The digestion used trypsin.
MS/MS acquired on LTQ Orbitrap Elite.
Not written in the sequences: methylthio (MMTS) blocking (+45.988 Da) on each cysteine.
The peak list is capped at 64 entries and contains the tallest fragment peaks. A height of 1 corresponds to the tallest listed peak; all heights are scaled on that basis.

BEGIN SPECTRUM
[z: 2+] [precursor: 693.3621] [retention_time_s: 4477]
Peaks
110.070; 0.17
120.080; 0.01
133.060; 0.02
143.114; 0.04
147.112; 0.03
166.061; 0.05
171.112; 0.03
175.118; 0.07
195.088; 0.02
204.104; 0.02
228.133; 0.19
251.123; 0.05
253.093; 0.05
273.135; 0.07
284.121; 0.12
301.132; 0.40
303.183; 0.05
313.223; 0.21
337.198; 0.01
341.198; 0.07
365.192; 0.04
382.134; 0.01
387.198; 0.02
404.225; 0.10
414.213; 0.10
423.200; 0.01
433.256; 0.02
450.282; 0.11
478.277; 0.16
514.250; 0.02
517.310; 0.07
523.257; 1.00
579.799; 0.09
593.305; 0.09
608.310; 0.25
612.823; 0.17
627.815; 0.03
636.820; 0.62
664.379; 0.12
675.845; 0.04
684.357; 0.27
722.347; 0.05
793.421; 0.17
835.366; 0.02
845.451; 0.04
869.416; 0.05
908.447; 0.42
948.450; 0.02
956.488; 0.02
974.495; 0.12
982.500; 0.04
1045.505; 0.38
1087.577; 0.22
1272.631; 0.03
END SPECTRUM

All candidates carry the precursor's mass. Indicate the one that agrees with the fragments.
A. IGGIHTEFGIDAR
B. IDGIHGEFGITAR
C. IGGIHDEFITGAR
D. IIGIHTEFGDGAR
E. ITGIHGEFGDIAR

C; IGGIHDEFITGAR.

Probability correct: 0.99
Interpreted peaks: imm(H) at 110.07 | imm(F) at 120.08 | b2 at 171.11 | y1 at 175.12 | b3 at 228.13 | int. HD at 253.09 | int. GGIH at 365.19 | int. HDE at 382.13 | y4-NH3 at 387.20 | y4 at 404.23 | int. GIHD at 423.20 | a5 at 450.28 | b5 at 478.28 | y9-H2O^2+ at 514.25 | y5 at 517.31 | y9^2+ at 523.26 | y10^2+ at 579.80 | b6 at 593.31 | y11^2+ at 608.31 | y12-H2O^2+ at 627.82 | y12^2+ at 636.82 | y6 at 664.38 | prec-H2O^2+ at 684.36 | b7 at 722.35 | y7 at 793.42 | b8 at 869.42 | y8 at 908.45 | b9 at 982.50 | y9 at 1045.51 | y12 at 1272.63